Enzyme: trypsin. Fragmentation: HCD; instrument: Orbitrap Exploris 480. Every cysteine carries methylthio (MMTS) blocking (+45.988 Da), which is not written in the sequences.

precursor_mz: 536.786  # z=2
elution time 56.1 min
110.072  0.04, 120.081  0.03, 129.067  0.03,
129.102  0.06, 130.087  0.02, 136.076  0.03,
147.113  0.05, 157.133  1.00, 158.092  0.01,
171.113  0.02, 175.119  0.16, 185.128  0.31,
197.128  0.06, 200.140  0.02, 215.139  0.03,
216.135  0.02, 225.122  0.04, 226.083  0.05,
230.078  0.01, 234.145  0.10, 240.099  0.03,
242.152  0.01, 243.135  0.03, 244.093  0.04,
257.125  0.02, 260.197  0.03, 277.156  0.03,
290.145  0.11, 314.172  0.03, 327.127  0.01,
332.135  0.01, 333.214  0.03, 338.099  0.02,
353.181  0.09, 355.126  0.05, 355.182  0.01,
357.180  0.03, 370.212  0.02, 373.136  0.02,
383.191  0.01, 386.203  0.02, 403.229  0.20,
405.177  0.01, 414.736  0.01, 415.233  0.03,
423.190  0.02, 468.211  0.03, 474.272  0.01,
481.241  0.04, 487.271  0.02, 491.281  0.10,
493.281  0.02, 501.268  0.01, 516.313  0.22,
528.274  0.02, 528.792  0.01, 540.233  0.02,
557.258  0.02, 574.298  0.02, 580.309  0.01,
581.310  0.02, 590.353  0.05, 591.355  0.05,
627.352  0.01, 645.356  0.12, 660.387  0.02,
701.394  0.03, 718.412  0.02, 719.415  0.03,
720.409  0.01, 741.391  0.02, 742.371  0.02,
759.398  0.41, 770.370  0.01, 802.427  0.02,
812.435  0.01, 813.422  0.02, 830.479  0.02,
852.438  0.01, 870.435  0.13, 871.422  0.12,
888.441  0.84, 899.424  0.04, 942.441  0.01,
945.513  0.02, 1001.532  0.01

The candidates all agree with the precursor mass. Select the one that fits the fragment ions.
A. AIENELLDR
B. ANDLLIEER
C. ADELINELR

A - AIENELLDR. In terms of matched b and y ions, the counts are 12 for A, 3 for B and 3 for C.

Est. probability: 99%
Peak assignments: 175.119 = y1 +R | 290.145 = y2 +D | 403.229 = y3 +L | 516.313 = y4 +L | 645.356 = y5 +E | 759.398 = y6 +N | 888.441 = y7 +E | 1001.532 = y8 +I | 501.268 = y8^2 | 185.128 = b2 +AI | 314.172 = b3 +E | 557.258 = b5 +NE | 158.092 = y1-NH3 | 386.203 = y3-NH3 | 741.391 = y6-H2O | 742.371 = y6-NH3 | 870.435 = y7-H2O | 871.422 = y7-NH3 | 540.233 = b5-NH3 | 157.133 = a2 | 528.274 = parent-NH3^2 | 215.139 = IE-CO internal | 225.122 = IE-H2O internal | 226.083 = EN-H2O internal | 243.135 = IE internal | 244.093 = EN internal | 355.126 = ENE-H2O internal | 373.136 = ENE internal